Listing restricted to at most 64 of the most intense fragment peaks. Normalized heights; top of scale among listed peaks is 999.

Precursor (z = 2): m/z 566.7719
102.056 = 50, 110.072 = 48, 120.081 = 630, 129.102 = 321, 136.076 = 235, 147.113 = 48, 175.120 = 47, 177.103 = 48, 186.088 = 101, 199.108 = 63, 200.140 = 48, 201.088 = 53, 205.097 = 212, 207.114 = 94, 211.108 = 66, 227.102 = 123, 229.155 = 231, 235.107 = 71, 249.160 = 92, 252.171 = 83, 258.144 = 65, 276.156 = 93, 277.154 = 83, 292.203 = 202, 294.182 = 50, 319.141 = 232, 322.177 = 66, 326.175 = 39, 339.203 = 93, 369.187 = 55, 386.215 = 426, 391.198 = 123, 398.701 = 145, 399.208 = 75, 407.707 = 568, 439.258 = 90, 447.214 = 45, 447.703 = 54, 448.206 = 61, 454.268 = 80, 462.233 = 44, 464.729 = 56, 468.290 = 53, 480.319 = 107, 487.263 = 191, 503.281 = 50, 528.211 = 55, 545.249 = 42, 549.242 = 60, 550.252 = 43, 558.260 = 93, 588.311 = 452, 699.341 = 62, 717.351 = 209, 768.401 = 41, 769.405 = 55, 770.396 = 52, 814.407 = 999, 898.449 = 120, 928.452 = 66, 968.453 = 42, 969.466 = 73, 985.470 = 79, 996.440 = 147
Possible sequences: {"FGNPETTPGGR": "99%"}
Elemental formula: C48H73N15O17; Calculated mass: 1131.5309 Da; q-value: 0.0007; Precursor neutral mass: 1131.529 Da; Stretches of unproven order: P8-G10
Peak assignments: 102.056 [imm. E], 120.081 [imm. F], 175.120 [y1], 177.103 [a2], 199.108 [int. TP], 205.097 [b2], 227.102 [int. PE], 319.141 [b3], 369.187 [y4-NH3], 386.215 [y4], 398.701 [y8-H2O++], 407.707 [y8++], 464.729 [y9++], 487.263 [y5], 528.211 [b5-NH3], 558.260 [prec-NH3++], 588.311 [y6], 699.341 [y7-H2O], 717.351 [y7], 814.407 [y8], 928.452 [y9], 968.453 [y10-NH3], 985.470 [y10]

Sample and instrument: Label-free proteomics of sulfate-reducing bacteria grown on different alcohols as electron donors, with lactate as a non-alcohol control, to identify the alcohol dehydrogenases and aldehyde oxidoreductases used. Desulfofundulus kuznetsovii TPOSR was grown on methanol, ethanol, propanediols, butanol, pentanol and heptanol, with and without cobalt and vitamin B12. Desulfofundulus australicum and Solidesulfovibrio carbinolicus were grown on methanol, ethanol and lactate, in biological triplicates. The proteins underwent trypsin digestion. Tandem mass spectra were obtained on Orbitrap Exploris 480 by means of HCD fragmentation.